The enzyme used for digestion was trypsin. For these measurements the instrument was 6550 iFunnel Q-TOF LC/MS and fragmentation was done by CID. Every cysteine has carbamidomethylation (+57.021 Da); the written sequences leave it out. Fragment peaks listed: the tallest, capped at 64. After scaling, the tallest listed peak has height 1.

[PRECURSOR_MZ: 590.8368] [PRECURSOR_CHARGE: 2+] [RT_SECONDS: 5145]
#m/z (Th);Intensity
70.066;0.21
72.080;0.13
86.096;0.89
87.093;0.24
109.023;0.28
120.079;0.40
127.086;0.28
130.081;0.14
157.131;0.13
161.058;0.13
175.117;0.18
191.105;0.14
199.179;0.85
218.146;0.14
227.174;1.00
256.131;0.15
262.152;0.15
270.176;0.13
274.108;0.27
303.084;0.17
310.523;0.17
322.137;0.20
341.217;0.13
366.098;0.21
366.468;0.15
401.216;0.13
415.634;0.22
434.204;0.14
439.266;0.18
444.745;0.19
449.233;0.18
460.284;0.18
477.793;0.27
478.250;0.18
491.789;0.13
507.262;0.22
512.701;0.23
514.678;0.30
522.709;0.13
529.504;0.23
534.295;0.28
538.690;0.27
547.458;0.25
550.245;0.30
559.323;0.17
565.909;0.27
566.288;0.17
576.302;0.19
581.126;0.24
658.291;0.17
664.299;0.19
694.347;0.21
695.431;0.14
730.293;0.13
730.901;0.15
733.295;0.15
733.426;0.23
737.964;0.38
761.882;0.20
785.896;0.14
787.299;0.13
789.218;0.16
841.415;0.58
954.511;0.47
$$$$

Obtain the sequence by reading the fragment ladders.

For precursor m/z 590.8368 and charge 2+: neutral mass 1179.659 Da.

The y series is read from the C-terminus and starts from water plus a proton (19.018):
y1 175.117: +156.099 = R
y ion 566.288: +391.171 = a gap that this step does not resolve
y ion 694.347: +128.059 = Q
y ion 841.415: +147.068 = F
From the last y ion up to MH+: 339.25 = a gap that this step does not resolve

Result: [gap 339.25]FQ[gap 391.171]R, incomplete where a mass is shown.

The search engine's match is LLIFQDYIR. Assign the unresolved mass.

- LLI: calculated 339.252, observed 339.25
- DYI: calculated 391.174, observed 391.171
Whole peptide: calculated 1179.665 Da, measured 1179.659.

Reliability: confident, 99%
Matched peaks: 86.096 [imm. L/I] | 120.079 [imm. F] | 175.117 [y1] | 199.179 [a2] | 227.174 [b2] | 534.295 [y8++] | 566.288 [y4] | 694.347 [y5] | 841.415 [y6]